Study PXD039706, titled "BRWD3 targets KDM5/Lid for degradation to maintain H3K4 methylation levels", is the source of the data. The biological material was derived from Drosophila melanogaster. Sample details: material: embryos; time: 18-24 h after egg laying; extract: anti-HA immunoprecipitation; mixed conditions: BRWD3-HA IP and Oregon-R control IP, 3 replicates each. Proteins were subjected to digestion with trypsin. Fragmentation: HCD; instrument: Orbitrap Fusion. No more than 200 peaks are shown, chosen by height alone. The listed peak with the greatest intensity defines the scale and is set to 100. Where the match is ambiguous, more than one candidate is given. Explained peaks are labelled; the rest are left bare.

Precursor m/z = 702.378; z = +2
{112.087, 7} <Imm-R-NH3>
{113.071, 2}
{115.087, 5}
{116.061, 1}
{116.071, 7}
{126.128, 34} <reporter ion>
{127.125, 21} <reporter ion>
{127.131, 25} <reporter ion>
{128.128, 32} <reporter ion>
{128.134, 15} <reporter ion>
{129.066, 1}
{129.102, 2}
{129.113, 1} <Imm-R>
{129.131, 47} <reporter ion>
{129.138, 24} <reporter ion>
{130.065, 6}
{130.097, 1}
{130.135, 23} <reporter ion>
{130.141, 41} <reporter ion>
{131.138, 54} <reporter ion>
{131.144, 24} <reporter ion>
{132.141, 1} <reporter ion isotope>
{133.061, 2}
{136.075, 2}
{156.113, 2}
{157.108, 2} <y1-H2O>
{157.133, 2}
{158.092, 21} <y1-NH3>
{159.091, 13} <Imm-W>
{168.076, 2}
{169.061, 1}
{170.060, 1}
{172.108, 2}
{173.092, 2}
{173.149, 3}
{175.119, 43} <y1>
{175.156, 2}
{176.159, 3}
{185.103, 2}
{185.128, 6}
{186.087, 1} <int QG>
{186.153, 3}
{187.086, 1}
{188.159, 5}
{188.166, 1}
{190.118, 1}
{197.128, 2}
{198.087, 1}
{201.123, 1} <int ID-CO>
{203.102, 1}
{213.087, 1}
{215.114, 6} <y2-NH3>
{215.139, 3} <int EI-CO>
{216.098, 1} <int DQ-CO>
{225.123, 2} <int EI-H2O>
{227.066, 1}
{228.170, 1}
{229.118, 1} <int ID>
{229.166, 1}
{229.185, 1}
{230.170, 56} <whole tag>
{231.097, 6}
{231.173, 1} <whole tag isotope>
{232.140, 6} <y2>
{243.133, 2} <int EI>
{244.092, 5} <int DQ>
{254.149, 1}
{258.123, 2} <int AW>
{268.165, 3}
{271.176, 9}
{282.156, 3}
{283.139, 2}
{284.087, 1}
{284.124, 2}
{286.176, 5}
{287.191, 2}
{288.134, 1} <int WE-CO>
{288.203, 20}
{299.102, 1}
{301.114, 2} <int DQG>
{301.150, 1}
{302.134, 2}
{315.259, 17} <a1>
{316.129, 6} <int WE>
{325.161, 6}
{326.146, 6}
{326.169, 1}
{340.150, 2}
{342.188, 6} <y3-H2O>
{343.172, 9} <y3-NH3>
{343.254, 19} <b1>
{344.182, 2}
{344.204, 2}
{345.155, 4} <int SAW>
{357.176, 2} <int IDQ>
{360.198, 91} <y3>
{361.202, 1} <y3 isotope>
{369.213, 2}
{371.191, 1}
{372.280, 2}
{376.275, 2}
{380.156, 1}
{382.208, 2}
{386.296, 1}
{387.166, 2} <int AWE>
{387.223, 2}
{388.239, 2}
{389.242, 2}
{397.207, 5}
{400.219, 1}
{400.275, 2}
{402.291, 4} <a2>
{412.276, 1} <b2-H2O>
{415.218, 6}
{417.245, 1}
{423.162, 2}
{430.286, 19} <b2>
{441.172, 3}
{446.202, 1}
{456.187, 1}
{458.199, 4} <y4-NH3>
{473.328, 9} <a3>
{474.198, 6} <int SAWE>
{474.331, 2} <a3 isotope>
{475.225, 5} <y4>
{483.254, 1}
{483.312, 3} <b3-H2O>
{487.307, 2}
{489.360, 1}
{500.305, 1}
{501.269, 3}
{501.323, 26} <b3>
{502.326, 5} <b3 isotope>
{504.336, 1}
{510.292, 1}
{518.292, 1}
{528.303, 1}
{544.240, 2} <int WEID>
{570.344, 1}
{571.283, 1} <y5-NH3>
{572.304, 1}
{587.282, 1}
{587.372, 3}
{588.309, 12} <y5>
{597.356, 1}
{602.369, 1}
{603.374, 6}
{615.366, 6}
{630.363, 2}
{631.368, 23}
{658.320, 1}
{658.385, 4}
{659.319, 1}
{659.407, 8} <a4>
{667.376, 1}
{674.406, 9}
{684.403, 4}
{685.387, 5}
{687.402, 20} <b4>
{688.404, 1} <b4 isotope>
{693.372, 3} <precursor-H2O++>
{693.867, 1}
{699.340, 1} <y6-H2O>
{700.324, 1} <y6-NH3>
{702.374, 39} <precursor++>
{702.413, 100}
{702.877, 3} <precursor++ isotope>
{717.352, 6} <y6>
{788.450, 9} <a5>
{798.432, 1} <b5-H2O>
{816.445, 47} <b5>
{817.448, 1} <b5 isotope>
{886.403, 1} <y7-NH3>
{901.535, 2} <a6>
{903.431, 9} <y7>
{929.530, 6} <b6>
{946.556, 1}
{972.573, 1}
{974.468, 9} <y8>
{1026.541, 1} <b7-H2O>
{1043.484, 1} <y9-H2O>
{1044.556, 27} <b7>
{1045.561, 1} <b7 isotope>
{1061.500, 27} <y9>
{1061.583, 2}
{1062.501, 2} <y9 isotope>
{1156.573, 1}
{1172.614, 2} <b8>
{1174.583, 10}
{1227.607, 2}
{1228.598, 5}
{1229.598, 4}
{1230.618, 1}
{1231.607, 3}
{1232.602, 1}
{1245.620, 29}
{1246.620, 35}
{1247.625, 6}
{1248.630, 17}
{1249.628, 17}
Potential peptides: {"(tmt)-LSAWEIDQGR": "almost certain, 99%"}
Elemental formula: C59[13C]4H99N16[15N]O19; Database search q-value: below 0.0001; From protein: Medium-chain specific acyl-CoA dehydrogenase, mitochondrial (Mcad, Q9VSA3); Position in protein: 335-344; Organism: Drosophila melanogaster; Neutral mass: 1402.741 Da; Stretches of unproven order: none